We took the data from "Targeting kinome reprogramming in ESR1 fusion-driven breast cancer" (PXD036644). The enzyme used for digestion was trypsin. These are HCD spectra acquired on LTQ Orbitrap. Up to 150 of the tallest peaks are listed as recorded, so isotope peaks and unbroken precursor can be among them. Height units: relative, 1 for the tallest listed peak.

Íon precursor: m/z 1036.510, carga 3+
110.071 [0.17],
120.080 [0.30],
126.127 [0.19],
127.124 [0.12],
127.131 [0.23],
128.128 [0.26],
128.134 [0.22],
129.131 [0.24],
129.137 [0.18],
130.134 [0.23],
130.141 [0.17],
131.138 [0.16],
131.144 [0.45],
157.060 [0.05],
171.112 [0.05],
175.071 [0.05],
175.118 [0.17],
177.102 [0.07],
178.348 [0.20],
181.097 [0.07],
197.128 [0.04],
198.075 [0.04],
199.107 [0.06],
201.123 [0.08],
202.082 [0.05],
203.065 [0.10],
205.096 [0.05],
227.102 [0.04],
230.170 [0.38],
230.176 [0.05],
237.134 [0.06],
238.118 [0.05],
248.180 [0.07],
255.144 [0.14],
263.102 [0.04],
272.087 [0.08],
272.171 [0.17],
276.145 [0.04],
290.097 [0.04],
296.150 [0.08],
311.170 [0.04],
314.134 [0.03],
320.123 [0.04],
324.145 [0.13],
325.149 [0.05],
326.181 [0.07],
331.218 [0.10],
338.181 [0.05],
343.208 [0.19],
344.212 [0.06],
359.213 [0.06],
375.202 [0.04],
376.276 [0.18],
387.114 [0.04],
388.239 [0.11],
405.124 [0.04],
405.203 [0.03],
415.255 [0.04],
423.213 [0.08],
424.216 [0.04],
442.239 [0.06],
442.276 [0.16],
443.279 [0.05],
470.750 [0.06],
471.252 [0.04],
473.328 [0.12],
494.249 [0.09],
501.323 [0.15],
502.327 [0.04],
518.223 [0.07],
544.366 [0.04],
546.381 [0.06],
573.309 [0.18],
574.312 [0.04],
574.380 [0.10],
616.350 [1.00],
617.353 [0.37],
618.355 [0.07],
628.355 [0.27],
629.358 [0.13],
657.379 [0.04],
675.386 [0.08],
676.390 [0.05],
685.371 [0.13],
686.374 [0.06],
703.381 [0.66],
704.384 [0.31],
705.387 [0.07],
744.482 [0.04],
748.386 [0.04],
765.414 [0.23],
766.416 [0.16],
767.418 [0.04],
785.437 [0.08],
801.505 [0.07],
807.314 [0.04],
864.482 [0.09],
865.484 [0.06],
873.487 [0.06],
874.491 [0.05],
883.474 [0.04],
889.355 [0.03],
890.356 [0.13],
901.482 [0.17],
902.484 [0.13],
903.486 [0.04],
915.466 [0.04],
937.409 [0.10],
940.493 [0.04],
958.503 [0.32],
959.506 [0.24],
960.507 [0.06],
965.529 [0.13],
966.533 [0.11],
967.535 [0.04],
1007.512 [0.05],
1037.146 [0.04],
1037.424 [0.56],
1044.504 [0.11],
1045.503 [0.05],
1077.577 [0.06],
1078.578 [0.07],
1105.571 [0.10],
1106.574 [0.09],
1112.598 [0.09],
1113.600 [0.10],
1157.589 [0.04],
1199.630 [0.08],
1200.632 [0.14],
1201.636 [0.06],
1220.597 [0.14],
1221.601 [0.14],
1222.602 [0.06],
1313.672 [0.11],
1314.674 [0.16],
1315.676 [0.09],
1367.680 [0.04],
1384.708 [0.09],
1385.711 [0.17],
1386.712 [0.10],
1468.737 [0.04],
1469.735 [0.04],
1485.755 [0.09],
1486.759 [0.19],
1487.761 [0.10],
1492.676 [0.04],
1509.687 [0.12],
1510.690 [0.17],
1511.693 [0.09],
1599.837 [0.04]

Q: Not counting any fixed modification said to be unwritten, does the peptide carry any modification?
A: Yes. To report: a TMT 6/10/11-plex tag on the N-terminus.

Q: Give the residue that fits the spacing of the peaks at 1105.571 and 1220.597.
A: The match is aspartate (D): gap 115.026, residue mass 115.027.

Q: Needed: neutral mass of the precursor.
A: That works out to 3106.508 Da: (m/z − 1.00728) × 3.

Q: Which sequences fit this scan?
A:
1) [TMT6plex]-TGLDSPTGFDSSDITANSFTVHWVAPR (prob. 99%)

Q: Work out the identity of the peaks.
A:
| m/z | ion |
|---|---|
| 110.07 | imm. H |
| 120.08 | imm. F |
| 126.13 | reporter |
| 127.12 | reporter |
| 127.13 | reporter |
| 128.13 | reporter |
| 128.13 | reporter |
| 129.13 | reporter |
| 129.14 | reporter |
| 130.13 | reporter |
| 130.14 | reporter |
| 131.14 | reporter |
| 131.14 | reporter |
| 157.06 | internal SS-H2O |
| 171.11 | internal GL |
| 175.07 | internal SS |
| 175.12 | y1 |
| 177.10 | internal GF-CO |
| 181.10 | internal PT-H2O |
| 199.11 | internal PT |
| 201.12 | internal TV |
| 202.08 | internal NS |
| 203.07 | internal DS |
| 205.10 | internal GF |
| 230.17 | intact tag |
| 237.13 | internal VH |
| 255.14 | y2-NH3 |
| 263.10 | internal FD |
| 272.09 | internal DSS-H2O |
| 272.17 | y2 |
| 290.10 | internal DSS |
| 296.15 | internal HW-CO |
| 320.12 | internal GFD |
| 324.15 | internal HW |
| 325.15 | internal HW iso1 |
| 326.18 | y3-NH3 |
| 331.22 | b1 |
| 338.18 | internal TVH |
| 343.21 | y3 |
| 344.21 | y3 iso1 |
| 388.24 | b2 |
| 405.12 | internal DSSD |
| 423.21 | internal VHW |
| 424.22 | internal VHW iso1 |
| 442.28 | y4 |
| 443.28 | y4 iso1 |
| 473.33 | a3 |
| 494.25 | internal HWVA |
| 501.32 | b3 |
| 502.33 | b3 iso1 |
| 518.22 | internal PTGFD |
| 616.35 | b4 |
| 617.35 | b4 iso1 |
| 618.36 | b4 iso2 |
| 628.36 | y5 |
| 629.36 | y5 iso1 |
| 675.39 | a5 |
| 676.39 | a5 iso1 |
| 685.37 | b5-H2O |
| 686.37 | b5-H2O iso1 |
| 703.38 | b5 |
| 704.38 | b5 iso1 |
| 705.39 | b5 iso2 |
| 748.39 | y6-NH3 |
| 765.41 | y6 |
| 766.42 | y6 iso1 |
| 767.42 | y6 iso2 |
| 864.48 | y7 |
| 865.48 | y7 iso1 |
| 873.49 | a7 |
| 874.49 | a7 iso1 |
| 883.47 | b7-H2O |
| 901.48 | b7 |
| 902.48 | b7 iso1 |
| 903.49 | b7 iso2 |
| 940.49 | b8-H2O |
| 958.50 | b8 |
| 959.51 | b8 iso1 |
| 960.51 | b8 iso2 |
| 965.53 | y8 |
| 966.53 | y8 iso1 |
| 967.54 | y8 iso2 |
| 1077.58 | a9 |
| 1078.58 | a9 iso1 |
| 1105.57 | b9 |
| 1106.57 | b9 iso1 |
| 1112.60 | y9 |
| 1113.60 | y9 iso1 |
| 1199.63 | y10 |
| 1220.60 | b10 |
| 1221.60 | b10 iso1 |
| 1222.60 | b10 iso2 |
| 1313.67 | y11 |
| 1314.67 | y11 iso1 |
| 1315.68 | y11 iso2 |
| 1367.68 | y12-NH3 |
| 1384.71 | y12 |
| 1468.74 | y13-NH3 |
| 1469.74 | y13-NH3 iso1 |
| 1485.76 | y13 |
| 1509.69 | b13 |
| 1510.69 | b13 iso1 |
| 1511.69 | b13 iso2 |

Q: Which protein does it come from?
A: Fibronectin (Fn1, P11276, Mus musculus), residues 1446 to 1472.

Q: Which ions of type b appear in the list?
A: b1, b2, b3, b4, b5, b7, b8, b9, b10 and b13.